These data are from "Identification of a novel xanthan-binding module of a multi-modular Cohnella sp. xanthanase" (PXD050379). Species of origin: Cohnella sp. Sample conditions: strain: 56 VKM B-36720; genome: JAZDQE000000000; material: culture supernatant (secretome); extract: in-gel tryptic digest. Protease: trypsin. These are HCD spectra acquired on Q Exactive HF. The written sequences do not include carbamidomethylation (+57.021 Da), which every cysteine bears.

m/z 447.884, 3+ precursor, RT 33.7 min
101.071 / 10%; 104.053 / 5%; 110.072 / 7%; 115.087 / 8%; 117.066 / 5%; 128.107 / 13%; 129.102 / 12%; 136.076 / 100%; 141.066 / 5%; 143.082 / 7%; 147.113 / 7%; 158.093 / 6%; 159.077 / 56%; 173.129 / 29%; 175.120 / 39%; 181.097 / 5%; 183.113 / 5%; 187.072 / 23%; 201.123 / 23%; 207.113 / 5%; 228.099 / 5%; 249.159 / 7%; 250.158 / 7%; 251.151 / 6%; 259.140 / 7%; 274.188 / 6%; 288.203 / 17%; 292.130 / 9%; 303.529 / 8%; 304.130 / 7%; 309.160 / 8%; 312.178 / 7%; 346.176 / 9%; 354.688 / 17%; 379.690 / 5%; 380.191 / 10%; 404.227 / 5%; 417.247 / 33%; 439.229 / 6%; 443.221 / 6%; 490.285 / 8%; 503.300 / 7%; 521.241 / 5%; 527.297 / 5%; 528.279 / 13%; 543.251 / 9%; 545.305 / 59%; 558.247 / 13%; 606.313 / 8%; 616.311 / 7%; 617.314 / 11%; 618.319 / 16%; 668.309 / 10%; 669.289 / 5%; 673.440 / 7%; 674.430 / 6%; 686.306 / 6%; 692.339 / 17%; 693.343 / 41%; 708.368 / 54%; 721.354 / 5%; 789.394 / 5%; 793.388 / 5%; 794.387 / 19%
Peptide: LHEYLQDMHR
Confidence: 0.99
PTMs: none | Formula: C58H88N18O17S | Monoisotopic mass: 1340.6296 Da | Share of listed intensity explained: 24% | Protein: Glucan 1,6-alpha-glucosidase (DFP98_105201, A0A3D9KH29) | Precursor neutral mass: 1340.630 Da | Order taken from the database: L1-H2, Y4-L5
Peak labels: 175.120 [y1]; 312.178 [y2]; 443.221 [y3]; 558.247 [y4]; 686.306 [y5]; 251.151 [b2]; 380.191 [b3]; 158.093 [y1-NH3]; 101.071 [Imm-Q]; 104.053 [Imm-M]; 110.072 [Imm-H]; 136.076 [Imm-Y]